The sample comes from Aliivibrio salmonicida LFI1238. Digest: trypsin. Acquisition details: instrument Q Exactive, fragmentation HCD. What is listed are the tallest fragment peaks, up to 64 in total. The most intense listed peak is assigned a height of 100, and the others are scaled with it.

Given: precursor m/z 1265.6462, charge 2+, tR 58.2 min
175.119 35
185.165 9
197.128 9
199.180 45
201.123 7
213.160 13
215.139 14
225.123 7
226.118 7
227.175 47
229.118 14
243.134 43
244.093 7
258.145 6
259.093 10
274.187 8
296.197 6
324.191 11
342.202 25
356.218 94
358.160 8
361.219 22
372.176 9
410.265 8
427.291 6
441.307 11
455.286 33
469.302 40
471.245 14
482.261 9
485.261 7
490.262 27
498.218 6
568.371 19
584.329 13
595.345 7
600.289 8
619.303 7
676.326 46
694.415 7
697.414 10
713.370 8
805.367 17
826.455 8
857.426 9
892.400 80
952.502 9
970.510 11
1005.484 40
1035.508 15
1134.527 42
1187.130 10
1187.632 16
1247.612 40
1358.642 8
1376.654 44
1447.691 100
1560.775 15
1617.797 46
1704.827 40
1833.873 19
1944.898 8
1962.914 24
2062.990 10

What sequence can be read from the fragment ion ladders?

The precursor m/z of 1265.6462 at charge 2+ translates to a neutral mass of 2529.278 Da.

y ladder as read from the C-terminus, with water plus a proton (19.018) as the base:
y1 175.119: +156.101 = R
y2 274.187: +99.068 = V
y3 361.219: +87.032 = S
y4 490.262: +129.043 = E
y5 619.303: +129.041 = E
y6 676.326: +57.023 = G
y7 805.367: +129.041 = E
y8 892.400: +87.033 = S
y9 1005.484: +113.084 = L/I
y10 1134.527: +129.043 = E
y11 1247.612: +113.085 = L/I
y12 1376.654: +129.042 = E
y13 1447.691: +71.037 = A
y14 1560.775: +113.084 = L/I
y15 1617.797: +57.022 = G
y16 1704.827: +87.030 = S
y17 1833.873: +129.046 = E
y18 1962.914: +129.041 = E
From the final y ion to the whole peptide (MH+): 567.37 = a gap, not read here

Here is the b series, read from the N-terminus and starting from a proton (1.007):
b2 227.175: +226.168 = tentatively L/I + L/I
b3 356.218: +129.043 = E
b4 469.302: +113.084 = L/I
b5 568.371: +99.069 = V
b6 697.414: +129.043 = E
b7 826.455: +129.041 = E
b9 970.510: +144.055 = maybe G + S; order not shown

From these steps alone: <226.168>ELVEESGLAELELSEGEESVR. Each L may be isoleucine.

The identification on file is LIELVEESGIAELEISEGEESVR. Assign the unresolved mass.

226.168: LI, 226.168 by calculation
Whole peptide: calculated 2529.270 Da, measured 2529.278.

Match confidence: confident, 99%
Ion assignments: [(175.119, "y1+"), (185.165, "int(LV-CO)"), (199.180, "a2+"), (201.123, "int(IS)"), (213.160, "int(LV)"), (215.139, "int(IE-CO)"), (225.123, "int(IE-H2O)"), (227.175, "b2+"), (229.118, "int(VE)"), (243.134, "int(IE)"), (258.145, "int(SGI)"), (259.093, "int(EE)"), (274.187, "y2+"), (324.191, "int(ELV-H2O)"), (342.202, "int(ELV)"), (356.218, "b3+"), (358.160, "int(VEE)"), (361.219, "y3+"), (372.176, "int(ELE)"), (441.307, "a4+"), (455.286, "int(IELV)"), (469.302, "b4+"), (471.245, "int(ELVE)"), (485.261, "int(ELEI)"), (490.262, "y4+"), (568.371, "b5+"), (619.303, "y5+"), (676.326, "y6+"), (697.414, "b6+"), (805.367, "y7+"), (826.455, "b7+"), (892.400, "y8+"), (952.502, "b9-H2O+"), (970.510, "b9+"), (1005.484, "y9+"), (1134.527, "y10+"), (1247.612, "y11+"), (1358.642, "y12-H2O+"), (1376.654, "y12+"), (1447.691, "y13+"), (1560.775, "y14+"), (1617.797, "y15+"), (1704.827, "y16+"), (1833.873, "y17+"), (1944.898, "y18-H2O+"), (1962.914, "y18+")]